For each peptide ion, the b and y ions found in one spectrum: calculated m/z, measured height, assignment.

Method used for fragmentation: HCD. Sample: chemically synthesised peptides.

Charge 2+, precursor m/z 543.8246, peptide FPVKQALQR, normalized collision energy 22
(175.12;14) (y1)
(245.13;26) (b2)
(303.18;7) (y2)
(344.20;28) (b3)
(372.23;5) (y6++)
(416.26;5) (y3)
(421.76;22) (y7++)
(470.29;100) (y8++)
(472.29;21) (b4)
(487.30;15) (y4)
(600.35;7) (b5)
(615.36;44) (y5)
(671.39;5) (b6)
(743.45;36) (y6)
(784.47;5) (b7)
(842.52;31) (y7)
(912.53;7) (b8)

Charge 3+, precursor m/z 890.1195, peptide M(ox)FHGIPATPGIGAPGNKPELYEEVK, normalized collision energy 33
(147.11;23) (y1)
(246.18;30) (y2)
(295.11;2) (b2)
(350.17;7) (b6++)
(375.22;7) (y3)
(432.17;25) (b3)
(436.21;5) (b8++)
(489.19;41) (b4)
(504.27;15) (y4)
(513.25;10) (b10++)
(567.81;3) (y9++)
(569.79;2) (b11++)
(598.30;6) (b12++)
(602.28;100) (b5)
(653.34;3) (y11++)
(667.33;12) (y5)
(701.86;48) (y12++)
(737.38;9) (y13++)
(765.89;8) (y14++)
(770.37;16) (b7)
(780.41;10) (y6)
(822.44;3) (y15++)
(871.41;37) (b8)
(899.47;44) (y17++)
(909.46;3) (y7)
(950.00;3) (y18++)
(985.52;3) (y19++)
(1006.51;73) (y8)
(1025.49;29) (b10)
(1034.04;24) (y20++)
(1134.60;7) (y9)
(1138.57;5) (b11)
(1195.59;4) (b12)
(1248.65;5) (y10)
(1266.63;13) (b13)
(1305.67;8) (y11)
(1402.72;59) (y12)
(1473.76;6) (y13)
(1530.78;14) (y14)
(1797.94;4) (y17)

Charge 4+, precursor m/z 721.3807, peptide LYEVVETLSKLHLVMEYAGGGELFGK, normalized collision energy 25
(147.11;2) (y1)
(204.13;12) (y2)
(277.15;16) (b2)
(325.68;2) (y6++)
(351.20;13) (y3)
(354.19;7) (y7++)
(382.70;20) (y8++)
(406.20;8) (b3)
(418.22;19) (y9++)
(464.29;11) (y4)
(499.75;5) (y10++)
(505.27;7) (b4)
(509.29;1) (b13+++)
(542.32;2) (b14+++)
(586.00;1) (b15+++)
(593.33;4) (y5)
(604.33;5) (b5)
(629.01;10) (b16+++)
(646.00;1) (y18+++)
(650.35;17) (y6)
(683.36;4) (b17+++)
(683.70;3) (y19+++)
(706.89;2) (b12++)
(707.04;2) (b18+++)
(707.37;35) (y7)
(717.38;4) (y20+++)
(726.05;2) (b19+++)
(733.38;3) (b6)
(763.43;4) (b13++)
(764.39;100) (y8)
(793.42;1) (y22+++)
(812.97;6) (b14++)
(826.44;2) (y23+++)
(834.42;2) (b7)
(835.43;24) (y9)
(869.46;7) (y24+++)
(878.49;5) (b15++)
(923.81;2) (y25+++)
(943.01;56) (b16++)
(947.51;3) (b8)
(968.50;2) (y18++)
(998.49;5) (y10)
(1024.54;27) (b17++)
(1025.05;38) (y19++)
(1034.54;2) (b9)
(1060.06;6) (b18++)
(1088.57;2) (b19++)
(1210.11;1) (b22++)
(1275.72;1) (b11)

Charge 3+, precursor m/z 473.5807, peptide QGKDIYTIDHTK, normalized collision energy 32
(147.11;11) (y1)
(186.09;1) (b2)
(193.11;4) (y3++)
(248.16;23) (y2)
(307.17;11) (y5++)
(314.18;1) (b3)
(357.69;12) (y6++)
(385.22;43) (y3)
(429.21;9) (b4)
(439.22;13) (y7++)
(500.25;80) (y4)
(542.29;16) (b5)
(586.29;4) (b10++)
(613.33;66) (y5)
(645.84;1) (y11++)
(705.36;7) (b6)
(714.38;100) (y6)
(806.40;2) (b7)
(877.44;18) (y7)
(990.53;2) (y8)
(1105.55;2) (y9)

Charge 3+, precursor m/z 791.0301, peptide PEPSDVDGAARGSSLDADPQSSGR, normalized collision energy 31
(175.12;3) (y1)
(227.10;46) (b2)
(316.16;11) (y6++)
(324.16;1) (b3)
(373.68;1) (y7++)
(406.20;3) (y4)
(526.21;1) (b5)
(534.26;2) (y5)
(548.26;1) (b11++)
(625.28;2) (b6)
(631.32;100) (y6)
(716.84;1) (y14++)
(720.34;2) (b15++)
(740.31;1) (b7)
(746.34;5) (y7)
(777.86;2) (b16++)
(787.88;2) (y16++)
(816.39;28) (y17++)
(817.38;20) (y8)
(870.89;10) (b18++)
(873.90;17) (y18++)
(932.41;9) (y9)
(980.95;2) (y20++)
(1024.47;62) (y21++)
(1045.49;1) (y10)
(1072.99;5) (y22++)
(1132.52;2) (y11)
(1137.52;7) (y23++)

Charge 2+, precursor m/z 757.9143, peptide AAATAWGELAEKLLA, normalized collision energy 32
(143.08;100) (b2)
(203.14;58) (y2)
(214.12;78) (b3)
(315.17;98) (b4)
(316.22;5) (y3)
(386.20;70) (b5)
(444.32;49) (y4)
(565.32;3) (y10++)
(572.28;35) (b6)
(573.36;22) (y5)
(600.31;7) (b12++)
(629.30;15) (b7)
(644.40;23) (y6)
(656.85;2) (b13++)
(757.48;25) (y7)
(758.35;13) (b8)
(871.43;17) (b9)
(942.47;15) (b10)
(943.55;32) (y9)
(1071.51;21) (b11)
(1129.63;34) (y10)
(1199.61;10) (b12)
(1200.66;16) (y11)
(1301.71;7) (y12)
(1312.69;33) (b13)
(1372.75;3) (y13)

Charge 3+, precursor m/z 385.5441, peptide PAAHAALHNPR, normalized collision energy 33
(169.10;24) (b2)
(175.12;29) (y1)
(189.10;9) (b4++)
(224.62;17) (b5++)
(240.13;8) (b3)
(260.14;9) (b6++)
(262.14;29) (y4++)
(272.17;35) (y2)
(318.68;8) (y5++)
(377.19;17) (b4)
(386.21;100) (y3)
(389.72;12) (y7++)
(448.23;16) (b5)
(458.25;51) (y8++)
(493.77;16) (y9++)
(519.27;23) (b6)
(523.27;52) (y4)
(529.29;24) (y10++)
(632.35;11) (b7)
(636.36;25) (y5)
(707.39;47) (y6)
(778.43;55) (y7)